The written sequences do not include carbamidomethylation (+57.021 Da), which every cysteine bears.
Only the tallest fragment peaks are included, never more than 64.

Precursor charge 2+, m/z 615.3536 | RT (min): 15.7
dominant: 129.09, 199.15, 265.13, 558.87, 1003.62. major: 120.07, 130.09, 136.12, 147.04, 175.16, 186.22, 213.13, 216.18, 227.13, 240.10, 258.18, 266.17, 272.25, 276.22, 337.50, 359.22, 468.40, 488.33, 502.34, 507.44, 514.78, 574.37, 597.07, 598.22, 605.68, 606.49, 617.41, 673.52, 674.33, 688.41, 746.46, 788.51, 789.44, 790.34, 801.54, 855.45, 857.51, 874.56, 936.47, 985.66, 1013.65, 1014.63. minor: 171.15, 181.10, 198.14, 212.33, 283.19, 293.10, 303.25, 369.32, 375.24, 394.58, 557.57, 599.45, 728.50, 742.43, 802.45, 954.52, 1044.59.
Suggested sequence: IIEKEEIVEK (0.99)
Molecular formula: C55H96N12O19
Error: +1.0 ppm
Explained intensity: 39%
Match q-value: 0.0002
Stretches of unproven order: none
Fragment matches: [(129.09, "y1-H2O"), (199.15, "a2"), (1003.62, "y8"), (558.87, "y9++"), (147.04, "y1"), (606.49, "prec-H2O++"), (227.13, "b2"), (874.56, "y7"), (746.46, "y6"), (276.22, "y2"), (855.45, "b7"), (488.33, "y4"), (502.34, "y8++"), (617.41, "y5"), (857.51, "y7-NH3"), (954.52, "b8"), (375.24, "y3"), (742.43, "b6")]

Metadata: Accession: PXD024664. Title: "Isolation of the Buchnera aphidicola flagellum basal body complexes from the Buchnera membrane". The sample was taken from Buchnera aphidicola str. APS (Acyrthosiphon pisum). Conditions of this sample: strain: APS (symbiont of Acyrthosiphon pisum); material: Buchnera cells isolated from pea aphids; host: Acyrthosiphon pisum line LSR1, 4th instar. Cleavage enzyme: trypsin. Mass spectrometer used: Orbitrap Fusion. Fragments were measured at unit resolution, so match them within 0.5 m/z.